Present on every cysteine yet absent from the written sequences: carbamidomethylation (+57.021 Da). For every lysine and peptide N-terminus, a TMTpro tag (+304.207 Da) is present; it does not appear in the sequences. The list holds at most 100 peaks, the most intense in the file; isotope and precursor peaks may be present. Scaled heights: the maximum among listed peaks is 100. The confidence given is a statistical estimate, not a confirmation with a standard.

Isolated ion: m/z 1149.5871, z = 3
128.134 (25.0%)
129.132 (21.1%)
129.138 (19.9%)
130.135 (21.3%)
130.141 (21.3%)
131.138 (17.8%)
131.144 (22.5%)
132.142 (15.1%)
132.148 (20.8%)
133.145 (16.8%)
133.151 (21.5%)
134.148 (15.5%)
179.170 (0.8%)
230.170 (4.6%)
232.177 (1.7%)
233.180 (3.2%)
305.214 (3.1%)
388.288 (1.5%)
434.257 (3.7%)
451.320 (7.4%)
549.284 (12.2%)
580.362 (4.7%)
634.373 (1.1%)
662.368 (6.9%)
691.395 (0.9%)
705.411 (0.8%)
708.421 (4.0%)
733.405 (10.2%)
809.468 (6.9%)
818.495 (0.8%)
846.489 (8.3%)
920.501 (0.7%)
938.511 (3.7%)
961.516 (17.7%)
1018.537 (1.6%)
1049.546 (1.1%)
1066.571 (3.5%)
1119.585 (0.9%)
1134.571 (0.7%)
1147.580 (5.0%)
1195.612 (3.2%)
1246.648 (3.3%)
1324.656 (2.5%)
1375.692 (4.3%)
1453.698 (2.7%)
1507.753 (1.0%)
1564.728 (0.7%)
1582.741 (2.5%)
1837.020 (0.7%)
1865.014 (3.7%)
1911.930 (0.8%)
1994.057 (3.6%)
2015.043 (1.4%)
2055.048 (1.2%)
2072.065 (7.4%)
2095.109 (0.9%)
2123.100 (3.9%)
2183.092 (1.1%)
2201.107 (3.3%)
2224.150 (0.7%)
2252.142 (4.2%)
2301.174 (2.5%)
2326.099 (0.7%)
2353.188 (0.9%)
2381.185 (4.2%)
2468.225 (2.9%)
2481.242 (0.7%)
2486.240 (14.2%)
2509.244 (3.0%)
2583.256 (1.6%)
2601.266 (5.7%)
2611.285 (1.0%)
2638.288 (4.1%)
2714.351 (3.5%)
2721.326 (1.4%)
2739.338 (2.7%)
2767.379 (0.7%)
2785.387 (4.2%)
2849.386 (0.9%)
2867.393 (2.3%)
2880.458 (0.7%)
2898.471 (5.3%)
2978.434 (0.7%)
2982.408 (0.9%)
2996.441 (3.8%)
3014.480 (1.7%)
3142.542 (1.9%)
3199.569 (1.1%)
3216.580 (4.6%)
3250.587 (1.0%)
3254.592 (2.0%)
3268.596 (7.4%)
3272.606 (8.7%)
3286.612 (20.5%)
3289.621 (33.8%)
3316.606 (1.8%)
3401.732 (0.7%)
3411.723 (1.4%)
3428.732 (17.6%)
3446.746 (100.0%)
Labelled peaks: 451.320 (y1), 580.362 (y2), 708.421 (y3), 809.468 (y4), 938.511 (y5), 1066.571 (y6), 1195.612 (y7), 1324.656 (y8), 1453.698 (y9), 1582.741 (y10), 2015.043 (y11), 2072.065 (y12), 2201.107 (y13), 2486.240 (y16), 2601.266 (y17), 2714.351 (y18), 2785.387 (y19), 2898.471 (y20), 434.257 (b1), 549.284 (b2), 662.368 (b3), 733.405 (b4), 846.489 (b5), 961.516 (b6), 1018.537 (b7), 1147.580 (b8), 1246.648 (b9), 1375.692 (b10), 1865.014 (b12), 1994.057 (b13), 2123.100 (b14), 2252.142 (b15), 2381.185 (b16), 2509.244 (b17), 2638.288 (b18), 2739.338 (b19), 2867.393 (b20), 2996.441 (b21), 691.395 (y3-NH3), 920.501 (y5-H2O), 1049.546 (y6-NH3), 1564.728 (y10-H2O), 2055.048 (y12-NH3), 2183.092 (y13-H2O), 2468.225 (y16-H2O), 2583.256 (y17-H2O), 2767.379 (y19-H2O), 2880.458 (y20-H2O), 2721.326 (b19-H2O), 2849.386 (b20-H2O), 2978.434 (b21-H2O), 634.373 (a3), 705.411 (a4), 818.495 (a5), 1119.585 (a8), 1837.020 (a12), 2095.109 (a14), 2224.150 (a15), 2353.188 (a16), 2481.242 (a17), 3446.746 (precursor), 305.214 (whole tag), 128.134 (reporter), 129.132 (reporter), 129.138 (reporter), 130.135 (reporter), 130.141 (reporter), 131.138 (reporter), 131.144 (reporter), 132.142 (reporter), 132.148 (reporter), 133.145 (reporter), 133.151 (reporter), 134.148 (reporter)
Possible identities:
#1 EDIAIN(+0.98)GEVEGKEEEEQETQEK - secure
Elemental formula: C127[13C]21H239N29[15N]6O57
Monoisotopic mass: 3445.7406 Da
Precursor mass error: -0.3 ppm
Observed mass: 3445.739 Da
Order taken from the database: none

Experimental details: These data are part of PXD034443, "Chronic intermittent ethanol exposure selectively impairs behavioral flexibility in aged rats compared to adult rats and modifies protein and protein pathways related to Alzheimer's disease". The sample is from Rattus norvegicus. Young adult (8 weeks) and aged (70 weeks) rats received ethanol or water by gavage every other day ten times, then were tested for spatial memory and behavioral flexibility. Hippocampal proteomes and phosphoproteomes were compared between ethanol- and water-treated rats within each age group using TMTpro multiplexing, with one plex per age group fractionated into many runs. Conditions of this sample: material: hippocampus; time: aged (70 weeks old at start); tmt mix: ethanol gavage and water gavage rats; fraction: 3. The peptides come from proteins digested with trypsin. Instrument of acquisition: Q Exactive HF.